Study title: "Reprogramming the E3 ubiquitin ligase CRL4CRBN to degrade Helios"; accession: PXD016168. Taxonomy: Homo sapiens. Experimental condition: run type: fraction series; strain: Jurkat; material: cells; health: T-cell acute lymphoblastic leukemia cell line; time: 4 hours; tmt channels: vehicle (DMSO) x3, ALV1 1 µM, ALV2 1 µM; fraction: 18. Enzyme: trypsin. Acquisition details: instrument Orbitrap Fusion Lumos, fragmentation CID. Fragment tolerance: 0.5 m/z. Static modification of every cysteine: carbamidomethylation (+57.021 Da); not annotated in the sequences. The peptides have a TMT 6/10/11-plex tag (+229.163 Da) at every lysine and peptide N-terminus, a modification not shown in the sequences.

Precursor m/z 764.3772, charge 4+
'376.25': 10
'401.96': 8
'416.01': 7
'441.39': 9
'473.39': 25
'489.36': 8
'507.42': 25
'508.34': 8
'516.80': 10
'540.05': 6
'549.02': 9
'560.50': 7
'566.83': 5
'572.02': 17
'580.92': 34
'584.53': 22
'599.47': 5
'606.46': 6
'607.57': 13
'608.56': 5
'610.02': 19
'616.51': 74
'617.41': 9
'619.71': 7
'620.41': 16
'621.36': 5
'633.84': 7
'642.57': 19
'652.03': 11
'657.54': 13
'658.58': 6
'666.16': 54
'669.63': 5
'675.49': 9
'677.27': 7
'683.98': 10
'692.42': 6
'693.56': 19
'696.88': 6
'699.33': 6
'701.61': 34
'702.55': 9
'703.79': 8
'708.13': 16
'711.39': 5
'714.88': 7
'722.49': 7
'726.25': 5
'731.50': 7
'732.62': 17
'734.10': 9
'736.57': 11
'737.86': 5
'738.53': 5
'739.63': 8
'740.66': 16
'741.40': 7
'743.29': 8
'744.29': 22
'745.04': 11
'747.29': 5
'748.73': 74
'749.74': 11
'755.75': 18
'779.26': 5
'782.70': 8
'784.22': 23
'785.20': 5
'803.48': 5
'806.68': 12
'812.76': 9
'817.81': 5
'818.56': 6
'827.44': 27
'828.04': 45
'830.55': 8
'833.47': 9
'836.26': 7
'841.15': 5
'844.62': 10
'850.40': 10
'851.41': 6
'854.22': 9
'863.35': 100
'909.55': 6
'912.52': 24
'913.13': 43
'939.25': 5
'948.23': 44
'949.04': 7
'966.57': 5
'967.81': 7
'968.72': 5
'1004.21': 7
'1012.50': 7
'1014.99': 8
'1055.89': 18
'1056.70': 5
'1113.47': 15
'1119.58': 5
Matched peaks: y1 376.25, y2 507.42, y3 620.41, y5 844.62, y9++ 683.98, y11++ 784.22, y13++ 863.35, y14++ 912.52, y15++ 948.23, y17++ 1055.89, y18++ 1113.47, b3 606.46, b4 693.56, b5 830.55, b6++ 473.39, b7++ 516.80, b8++ 580.92, b9++ 616.51, b10++ 666.16, b11++ 701.61, b12++ 745.04, b2-H2O 441.39, b4-H2O or y16+++ 675.49, y12++ or y5-NH3 827.44, y2 13C 508.34, y3 13C 621.36
Best candidate: QTM(ox)SHDSQAVASSLQSCFSHLMK
ID confidence: 99%
Chemical formula: C122[13C]8H210N34[15N]2O42S3
Calculated mass: 3053.4775 Da
Mass error: +0.7 ppm
Bond coverage: 15 of 22
Source protein: Mannose-6-phosphate isomerase (MPI, P34949)
Protein positions: 181-203
Organism: Homo sapiens
Neutral mass: 3053.480 Da
Residues the ladder does not order: Q1-M3, S13-L14, Q15-F18, S19-H20